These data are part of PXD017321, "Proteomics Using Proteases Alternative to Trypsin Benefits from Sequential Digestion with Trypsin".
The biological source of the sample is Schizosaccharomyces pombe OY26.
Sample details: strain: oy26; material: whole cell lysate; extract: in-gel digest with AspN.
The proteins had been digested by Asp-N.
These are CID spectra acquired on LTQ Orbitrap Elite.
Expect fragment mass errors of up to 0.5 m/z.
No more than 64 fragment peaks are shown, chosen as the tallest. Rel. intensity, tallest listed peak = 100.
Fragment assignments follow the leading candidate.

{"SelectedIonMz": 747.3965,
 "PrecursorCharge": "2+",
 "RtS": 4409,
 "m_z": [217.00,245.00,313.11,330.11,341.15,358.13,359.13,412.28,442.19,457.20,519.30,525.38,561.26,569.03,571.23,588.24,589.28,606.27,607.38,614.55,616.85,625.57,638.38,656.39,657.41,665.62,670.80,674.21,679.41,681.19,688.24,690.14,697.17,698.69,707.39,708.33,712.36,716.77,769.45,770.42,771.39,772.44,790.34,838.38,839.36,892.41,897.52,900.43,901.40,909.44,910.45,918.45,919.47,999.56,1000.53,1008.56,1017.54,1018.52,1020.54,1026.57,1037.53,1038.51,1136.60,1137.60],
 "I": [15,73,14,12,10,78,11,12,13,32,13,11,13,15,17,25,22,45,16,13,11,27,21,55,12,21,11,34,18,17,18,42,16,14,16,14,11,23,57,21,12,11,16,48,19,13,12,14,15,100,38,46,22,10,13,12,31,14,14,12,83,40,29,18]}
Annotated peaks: y(7) (838.38); y(8) +A (909.44); y(9) +K (1037.53); y(9)++ (519.30); y(10) +V (1136.60); y(10)++ (569.03); y(11)++ +I (625.57); y(12)++ +E (690.14); b(2) +DE (245.00); b(3) +I (358.13); b(4) +V (457.20); b(6) +KA (656.39); b(7) +L (769.45); b(8) +K (897.52); b(9) +E (1026.57); y(8)-NH3 (892.41); y(9)-NH3 (1020.54); b(6)-H2O (638.38); b(9)-H2O (1008.56); a(2) (217.00); a(3) (330.11); b(3) M+1 (359.13); b(6) M+1 (657.41); b(7) M+1 (770.42); y(7) M+1 (839.36); y(8) M+1 (910.45); y(9) M+1 (1038.51); y(10) M+1 (1137.60)
ID: DEIVKALKENSFT
Assignment confidence: 99%
Close rivals: none close
Elemental formula: C66H108N16O23
Intensity explained: 59%
Bond coverage: 9 of 12
Protein match: Elongation factor 3 (tef3, O94489)
Location: 526-538
Species: Schizosaccharomyces pombe
Precursor neutral mass: 1492.778 Da
Order taken from the database: N10-T13